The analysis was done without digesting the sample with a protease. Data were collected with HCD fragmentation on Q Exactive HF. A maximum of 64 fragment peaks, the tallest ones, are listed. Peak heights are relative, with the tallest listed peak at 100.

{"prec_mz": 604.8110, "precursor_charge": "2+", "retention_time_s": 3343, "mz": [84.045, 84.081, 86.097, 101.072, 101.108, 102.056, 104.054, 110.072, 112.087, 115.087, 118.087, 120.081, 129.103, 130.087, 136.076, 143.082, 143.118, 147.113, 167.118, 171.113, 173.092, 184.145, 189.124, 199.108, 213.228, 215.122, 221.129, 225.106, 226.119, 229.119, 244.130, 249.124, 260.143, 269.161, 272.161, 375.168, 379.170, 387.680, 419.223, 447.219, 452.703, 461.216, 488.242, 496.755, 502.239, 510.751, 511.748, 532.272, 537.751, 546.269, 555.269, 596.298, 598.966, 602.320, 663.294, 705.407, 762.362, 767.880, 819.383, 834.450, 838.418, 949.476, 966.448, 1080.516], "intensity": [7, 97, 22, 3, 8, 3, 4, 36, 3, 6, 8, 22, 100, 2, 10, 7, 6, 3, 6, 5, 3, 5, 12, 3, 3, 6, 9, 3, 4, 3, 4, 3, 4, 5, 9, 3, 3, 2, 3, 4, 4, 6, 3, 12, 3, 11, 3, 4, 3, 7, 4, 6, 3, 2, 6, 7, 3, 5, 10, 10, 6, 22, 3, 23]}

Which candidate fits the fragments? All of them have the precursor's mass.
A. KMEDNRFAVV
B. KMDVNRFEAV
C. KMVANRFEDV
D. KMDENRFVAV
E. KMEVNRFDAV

Pick D, KMDENRFVAV. The number of matched b and y ions is 8 for A, 9 for B, 5 for C, 12 for D and 7 for E.

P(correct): 0.99
Identified fragments: 84.081 -> Imm-K-17, 1080.516 -> y9, 120.081 -> Imm-F, 949.476 -> y8, 189.124 -> y2, 510.751 -> b8^2, 834.450 -> y7, 118.087 -> y1, 101.108 -> a1, 705.407 -> y6, 546.269 -> b9^2, 84.045 -> Imm-E-18, 596.298 -> parent-17^2, 461.216 -> b7^2, 171.113 -> y2-18, 452.703 -> b7-17^2, 104.054 -> Imm-M, 260.143 -> b2, 112.087 -> Imm-R-17, 502.239 -> b8-17^2, 102.056 -> Imm-E, 379.170 -> b6-17^2, 375.168 -> b3, 537.751 -> b9-17^2, 387.680 -> b6^2